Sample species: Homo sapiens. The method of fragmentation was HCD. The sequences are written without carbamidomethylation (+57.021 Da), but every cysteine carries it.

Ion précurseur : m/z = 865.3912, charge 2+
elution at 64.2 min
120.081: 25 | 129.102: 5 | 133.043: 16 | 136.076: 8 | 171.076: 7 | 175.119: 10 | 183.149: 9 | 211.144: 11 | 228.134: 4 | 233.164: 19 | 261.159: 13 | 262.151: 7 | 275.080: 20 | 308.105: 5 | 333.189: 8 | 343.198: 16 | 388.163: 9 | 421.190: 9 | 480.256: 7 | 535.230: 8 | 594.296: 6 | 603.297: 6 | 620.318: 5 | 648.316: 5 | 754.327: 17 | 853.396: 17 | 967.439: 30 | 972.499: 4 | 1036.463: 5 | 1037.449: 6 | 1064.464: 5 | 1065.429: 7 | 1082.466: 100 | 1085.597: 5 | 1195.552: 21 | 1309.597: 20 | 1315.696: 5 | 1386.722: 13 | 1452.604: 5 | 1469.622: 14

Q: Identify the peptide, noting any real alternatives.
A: LFCNIN[Deamidated]NVCNFASR
Est. probability: 95%

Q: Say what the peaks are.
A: 120.081 -> F immonium, 133.043 -> C(cam) immonium, 175.119 -> y1+, 228.134 -> internal-NI, 233.164 -> a2+, 261.159 -> b2+, 262.151 -> y2+, 275.080 -> internal-CN, 308.105 -> internal-FC, 333.189 -> y3+, 388.163 -> internal-CNI, 421.190 -> b3+, 480.256 -> y4+, 535.230 -> b4+, 594.296 -> y5+, 620.318 -> a5+, 648.316 -> b5+, 754.327 -> y6+, 853.396 -> y7+, 967.439 -> y8+, 1064.464 -> y9-H2O+, 1082.466 -> y9+, 1195.552 -> y10+, 1309.597 -> y11+, 1452.604 -> y12-NH3+, 1469.622 -> y12+

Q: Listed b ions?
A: b2, b3, b4 and b5.

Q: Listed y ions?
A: y1, y2, y3, y4, y5, y6, y7, y8, y9, y10, y11 and y12.

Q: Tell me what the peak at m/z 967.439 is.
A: Ion: y8+. m/z: 967.439. Corresponds to the last 8 residues (NVCNFASR), charge 1+.

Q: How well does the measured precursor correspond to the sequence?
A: The mass error is -1.9 ppm, as the calculated m/z is 865.3929.